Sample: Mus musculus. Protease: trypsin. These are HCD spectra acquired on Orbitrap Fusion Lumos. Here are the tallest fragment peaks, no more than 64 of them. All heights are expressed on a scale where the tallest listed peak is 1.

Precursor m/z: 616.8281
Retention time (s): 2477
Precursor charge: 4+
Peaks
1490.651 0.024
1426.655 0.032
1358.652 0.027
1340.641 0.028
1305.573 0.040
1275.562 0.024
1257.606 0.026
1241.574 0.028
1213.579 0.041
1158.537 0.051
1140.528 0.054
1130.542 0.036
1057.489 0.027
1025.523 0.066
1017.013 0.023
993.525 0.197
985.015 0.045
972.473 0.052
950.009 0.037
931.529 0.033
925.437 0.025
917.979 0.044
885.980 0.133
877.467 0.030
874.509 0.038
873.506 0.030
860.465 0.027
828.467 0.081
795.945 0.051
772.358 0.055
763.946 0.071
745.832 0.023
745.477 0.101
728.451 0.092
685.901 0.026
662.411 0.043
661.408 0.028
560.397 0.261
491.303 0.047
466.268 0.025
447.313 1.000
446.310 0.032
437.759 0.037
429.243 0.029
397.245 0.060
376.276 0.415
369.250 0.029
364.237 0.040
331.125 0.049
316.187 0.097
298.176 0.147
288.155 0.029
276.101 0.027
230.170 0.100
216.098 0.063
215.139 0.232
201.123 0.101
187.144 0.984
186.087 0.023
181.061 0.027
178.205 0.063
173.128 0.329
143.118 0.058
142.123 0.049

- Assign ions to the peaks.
  376.276 -> y1 +K(tmt), 447.313 -> y2 +A, 560.397 -> y3 +L, 745.477 -> y5 +QG, 795.945 -> y13²⁺, 860.465 -> y14²⁺ +E, 917.979 -> y15²⁺ +D, 1025.523 -> y17²⁺ +SQ, 215.139 -> b2 +TI, 316.187 -> b3 +T, 728.451 -> y5-NH3, 763.946 -> y13-CH4SO²⁺, 828.467 -> y14-CH4SO²⁺, 885.980 -> y15-CH4SO²⁺, 993.525 -> y17-CH4SO²⁺, 1017.013 -> y17-NH3²⁺, 298.176 -> b3-H2O, 397.245 -> b4-H2O, 187.144 -> a2, 173.128 -> TV-CO internal, 186.087 -> QG internal, 201.123 -> TV internal, 216.098 -> SQ internal, 276.101 -> M(ox)Q internal, 288.155 -> TVS internal, 331.125 -> SQD internal, 230.170 -> intact tag

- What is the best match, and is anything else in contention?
  TITVSQDEGVRPSTTM(ox)QGLAK(tmt)
ID confidence: fairly confident, 95%
Other possibilities: TITVSQDEGVRP(ox)STTMQGLAK(tmt), doubtful, 5%
These differ only in where the modification sits.